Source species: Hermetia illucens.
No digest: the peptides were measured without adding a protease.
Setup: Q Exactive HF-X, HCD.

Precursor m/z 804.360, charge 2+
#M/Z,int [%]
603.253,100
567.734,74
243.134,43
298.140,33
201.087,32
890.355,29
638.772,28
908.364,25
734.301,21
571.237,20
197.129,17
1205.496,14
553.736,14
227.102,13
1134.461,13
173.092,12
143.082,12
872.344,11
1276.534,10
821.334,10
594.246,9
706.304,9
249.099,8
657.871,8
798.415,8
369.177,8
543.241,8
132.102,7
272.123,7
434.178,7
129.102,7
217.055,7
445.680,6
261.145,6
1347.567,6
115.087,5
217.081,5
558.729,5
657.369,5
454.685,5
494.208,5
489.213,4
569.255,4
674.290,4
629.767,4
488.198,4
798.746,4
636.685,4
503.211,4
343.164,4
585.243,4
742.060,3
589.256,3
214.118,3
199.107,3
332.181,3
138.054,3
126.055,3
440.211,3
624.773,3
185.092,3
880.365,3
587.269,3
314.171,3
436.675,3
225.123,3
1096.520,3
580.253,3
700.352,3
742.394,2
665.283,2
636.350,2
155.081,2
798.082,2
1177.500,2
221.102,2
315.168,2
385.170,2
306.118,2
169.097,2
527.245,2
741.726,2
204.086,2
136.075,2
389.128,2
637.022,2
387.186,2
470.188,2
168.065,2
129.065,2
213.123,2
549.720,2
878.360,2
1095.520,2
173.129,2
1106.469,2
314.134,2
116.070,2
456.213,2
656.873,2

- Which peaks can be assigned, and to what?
    132.102 y1
  261.145 y2
  332.181 y3
  700.352 y7
  249.099 b2
  306.118 b3
  434.178 b4
  571.237 b5
  734.301 b6
  821.334 b7
  908.364 b8
  454.685 b8^2
  503.211 b9^2
  1134.461 b10
  567.734 b10^2
  1205.496 b11
  603.253 b11^2
  1276.534 b12
  638.772 b12^2
  1347.567 b13
  674.290 b13^2
  243.134 y2-18
  314.171 y3-18
  890.355 b8-18
  445.680 b8-18^2
  494.208 b9-18^2
  558.729 b10-18^2
  594.246 b11-18^2
  629.767 b12-18^2
  665.283 b13-18^2
  221.102 a2
  543.241 a5
  706.304 a6
  880.365 a8
  1106.469 a10
  1177.500 a11
  115.087 internal AA-28
  143.082 internal AA
  173.092 internal EA-28
  185.092 internal SP
  199.107 internal PE-28
  201.087 internal EA
  214.118 internal AAA
  227.102 internal PE
  272.123 internal SSP
  298.140 internal PEA
  314.134 internal SPE
  343.164 internal EAAA
  369.177 internal PEAA
  385.170 internal SPEA
  440.211 internal PEAAA
  569.255 internal PEAAAE
  136.075 Y immonium

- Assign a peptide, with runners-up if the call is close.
  (-17.03)-QHGQHYSSPEAAAEI
Probability correct: 99%

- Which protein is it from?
  Pupal cuticle protein Edg-78E (HERILL_LOCUS13158, A0A7R8V0P3), residues 17 to 31 (shared; other genes: 1).